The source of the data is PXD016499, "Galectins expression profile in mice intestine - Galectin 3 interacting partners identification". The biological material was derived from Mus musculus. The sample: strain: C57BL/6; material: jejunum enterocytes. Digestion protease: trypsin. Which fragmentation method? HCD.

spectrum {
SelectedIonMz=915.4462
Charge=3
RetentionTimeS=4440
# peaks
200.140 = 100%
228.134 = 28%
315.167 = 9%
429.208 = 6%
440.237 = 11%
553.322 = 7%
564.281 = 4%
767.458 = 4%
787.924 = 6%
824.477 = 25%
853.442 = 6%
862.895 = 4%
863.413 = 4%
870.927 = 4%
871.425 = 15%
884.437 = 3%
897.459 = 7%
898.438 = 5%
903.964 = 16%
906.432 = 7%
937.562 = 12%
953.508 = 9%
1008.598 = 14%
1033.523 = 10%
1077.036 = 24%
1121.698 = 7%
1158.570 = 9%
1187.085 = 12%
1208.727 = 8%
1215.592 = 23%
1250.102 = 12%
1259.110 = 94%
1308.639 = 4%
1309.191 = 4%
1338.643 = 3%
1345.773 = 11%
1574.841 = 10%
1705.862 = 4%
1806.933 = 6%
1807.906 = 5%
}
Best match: [Carbamidomethyl]-AVSGGYSC[Carbamidomethyl]VTMGGDHSLAIGTIIGHAR [0.85]
Chemical formula: C115H186N36O38S2
Monoisotopic mass: 2743.3170 Da
Precursor mass error: -0.1 ppm
Backbone bonds with an ion: 20 of 26
Neutral mass: 2743.317 Da
Interpreted peaks:
200.140  a(2)
228.134  b(2)
315.167  b(3)
429.208  b(5)
440.237  y(4)
553.322  y(5)
767.458  y(7)
787.924  y(16)(2+)
824.477  y(8)
853.442  y(17)(2+)
903.964  y(18)(2+)
937.562  y(9)
953.508  y(19)(2+)
1008.598  y(10)
1033.523  y(20)(2+)
1077.036  y(21)(2+)
1158.570  y(22)(2+)
1187.085  y(23)(2+)
1208.727  y(12)
1215.592  y(24)(2+)
1250.102  b(25)(2+)
1259.110  y(25)(2+)
1308.639  y(26)(2+)
1345.773  y(13)
1574.841  y(16)
1806.933  y(18)